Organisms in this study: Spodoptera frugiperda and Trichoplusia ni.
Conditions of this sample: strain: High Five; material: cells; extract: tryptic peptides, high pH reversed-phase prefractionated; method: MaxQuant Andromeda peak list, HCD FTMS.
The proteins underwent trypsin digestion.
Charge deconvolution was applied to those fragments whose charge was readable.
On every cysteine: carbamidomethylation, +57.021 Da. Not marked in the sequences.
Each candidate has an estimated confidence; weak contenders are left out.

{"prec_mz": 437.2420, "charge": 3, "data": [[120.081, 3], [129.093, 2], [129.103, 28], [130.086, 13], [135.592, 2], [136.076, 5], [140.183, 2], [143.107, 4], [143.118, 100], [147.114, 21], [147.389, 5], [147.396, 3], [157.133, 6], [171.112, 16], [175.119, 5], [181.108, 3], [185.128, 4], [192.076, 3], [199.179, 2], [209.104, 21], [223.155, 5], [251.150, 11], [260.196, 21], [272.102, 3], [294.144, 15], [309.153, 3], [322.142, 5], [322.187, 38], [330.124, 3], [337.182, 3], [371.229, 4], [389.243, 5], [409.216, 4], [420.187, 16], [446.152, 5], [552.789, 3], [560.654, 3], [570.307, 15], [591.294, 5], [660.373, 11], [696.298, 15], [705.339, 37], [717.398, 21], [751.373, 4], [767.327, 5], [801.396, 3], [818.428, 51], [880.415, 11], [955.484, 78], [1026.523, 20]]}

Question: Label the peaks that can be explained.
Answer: 143.118 [a(2)], 955.484 [y(8)], 818.428 [y(7)], 322.187 [int(LAH)], 705.339 [y(6)], 129.103 [y(1)-H2O], 260.196 [y(2)], 147.114 [y(1)], 209.104 [int(AH)], 1026.523 [y(9)], 171.112 [b(2)], 570.307 [y(10)(2+)], 130.086 [y(1)-NH3], 251.150 [int(HL)], 157.133 [int(LA-CO)], 591.294 [y(5)], 223.155 [int(HL-CO)], 446.152 [int(NSDE)], 389.243 [y(3)], 371.229 [y(3)-H2O], 185.128 [int(LA)], 181.108 [int(AH-CO)], 801.396 [y(7)-NH3]

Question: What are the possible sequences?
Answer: GLLAHLNSDELK (confidence 99%)

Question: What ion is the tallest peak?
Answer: m/z 143.118 is due to a(2), that is, the first 2 residues (GL), charge 1+, minus CO.

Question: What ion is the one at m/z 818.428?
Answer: m/z 818.428 is y(7): the last 7 residues (LNSDELK), charge 1+.

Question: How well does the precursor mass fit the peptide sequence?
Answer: The mass error is +0.3 ppm, as the calculated m/z is 437.2419.

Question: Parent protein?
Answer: SFRICE_003121 (LOC118274903, A0A2H1V3M7, Spodoptera frugiperda), residues 11 to 22 (shared; other genes: 1).